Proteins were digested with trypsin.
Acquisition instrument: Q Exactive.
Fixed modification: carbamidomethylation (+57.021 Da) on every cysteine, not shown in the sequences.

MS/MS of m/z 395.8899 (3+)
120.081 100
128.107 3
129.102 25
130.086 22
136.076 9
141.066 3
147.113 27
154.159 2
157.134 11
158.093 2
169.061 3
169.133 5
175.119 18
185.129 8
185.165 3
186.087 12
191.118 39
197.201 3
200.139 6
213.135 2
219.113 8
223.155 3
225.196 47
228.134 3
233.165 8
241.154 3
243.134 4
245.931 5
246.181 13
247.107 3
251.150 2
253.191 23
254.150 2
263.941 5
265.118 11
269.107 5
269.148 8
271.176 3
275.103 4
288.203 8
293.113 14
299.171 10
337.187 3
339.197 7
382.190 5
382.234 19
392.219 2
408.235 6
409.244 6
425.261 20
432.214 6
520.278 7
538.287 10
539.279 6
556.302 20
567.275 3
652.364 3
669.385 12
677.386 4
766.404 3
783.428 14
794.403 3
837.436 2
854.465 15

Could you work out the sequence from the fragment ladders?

The precursor's neutral mass is 1184.648 Da, given m/z 395.8899 and charge 3+.

The y-ion series, read from the C-terminus, with a start of 19.018 (water plus a proton):
y1 175.119: +156.101 = R
y2 288.203: +113.084 = L/I
y3 425.261: +137.058 = H
y4 556.302: +131.041 = M
y5 669.385: +113.083 = L/I
y6 783.428: +114.043 = N
y7 854.465: +71.037 = A
Delta mass, final y ion to intact peptide (MH+): 331.19 = a gap, not read here

That gives <gap 331.19>ANLMHLR; these steps do not settle the rest. L = Leu or Ile.

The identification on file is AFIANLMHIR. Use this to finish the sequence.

AFI weighs 331.190, for the gap of 331.19.
The whole peptide comes to 1184.649 Da, against 1184.648 measured.

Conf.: very strong
Peak annotations: 175.12 = y1, 288.20 = y2, 425.26 = y3, 213.14 = y3^2+, 556.30 = y4, 669.39 = y5, 783.43 = y6, 392.22 = y6^2+, 854.47 = y7, 219.11 = b2, 158.09 = y1-NH3, 271.18 = y2-NH3, 408.24 = y3-NH3, 539.28 = y4-NH3, 652.36 = y5-NH3, 766.40 = y6-NH3, 837.44 = y7-NH3, 191.12 = a2, 157.13 = IA-CO internal, 185.13 = IA internal, 186.09 = AN internal, 200.14 = NL-CO internal, 223.16 = HI-CO internal, 228.13 = NL internal, 251.15 = HI internal, 269.11 = MH internal, 299.17 = IAN internal, 382.19 = LMH internal, 120.08 = imm. F